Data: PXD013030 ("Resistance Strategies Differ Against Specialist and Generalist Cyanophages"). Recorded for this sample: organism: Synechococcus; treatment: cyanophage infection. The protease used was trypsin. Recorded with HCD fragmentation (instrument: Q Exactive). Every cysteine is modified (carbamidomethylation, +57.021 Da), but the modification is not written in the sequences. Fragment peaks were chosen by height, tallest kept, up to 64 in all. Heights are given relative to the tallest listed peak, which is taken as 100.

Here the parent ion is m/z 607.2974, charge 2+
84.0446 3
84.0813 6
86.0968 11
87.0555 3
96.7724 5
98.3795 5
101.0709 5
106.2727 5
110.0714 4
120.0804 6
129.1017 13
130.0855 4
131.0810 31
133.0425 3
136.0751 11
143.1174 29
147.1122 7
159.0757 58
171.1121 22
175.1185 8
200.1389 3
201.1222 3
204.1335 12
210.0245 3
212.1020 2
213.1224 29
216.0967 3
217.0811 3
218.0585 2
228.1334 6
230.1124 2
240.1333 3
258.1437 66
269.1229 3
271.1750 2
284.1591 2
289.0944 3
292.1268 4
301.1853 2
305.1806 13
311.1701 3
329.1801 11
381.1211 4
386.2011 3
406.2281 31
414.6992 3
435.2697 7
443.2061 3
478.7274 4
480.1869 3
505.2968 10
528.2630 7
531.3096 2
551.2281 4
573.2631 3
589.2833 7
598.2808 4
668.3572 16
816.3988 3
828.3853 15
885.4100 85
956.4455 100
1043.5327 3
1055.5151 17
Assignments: 147.1122 y1, 204.1335 y2, 305.1806 y3, 406.2281 y4, 505.2968 y5, 668.3572 y6, 828.3853 y7, 414.6992 y7 2+, 885.4100 y8, 443.2061 y8 2+, 956.4455 y9, 478.7274 y9 2+, 1055.5151 y10, 528.2630 y10 2+, 159.0757 b2, 258.1437 b3, 329.1801 b4, 386.2011 b5, 129.1017 y1-H2O, 130.0855 y1-NH3, 240.1333 b3-H2O, 311.1701 b4-H2O, 131.0810 a2, 301.1853 a4, 143.1174 internal AV-CO, 171.1121 internal AV, 201.1222 internal VT, 218.0585 internal GC, 228.1334 internal VAG, 289.0944 internal AGC, 381.1211 internal GCY, 480.1869 internal GCYV, 84.0813 K-NH3 immonium, 133.0425 C(cam) immonium, 136.0751 Y immonium
Leading candidate: SAVAGCYVTTGK (almost certain)
Molecular formula: C51H84N14O18S | Error: -0.5 ppm | Matched intensity: 81% | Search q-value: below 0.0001 | Stretches of unproven order: S1-A2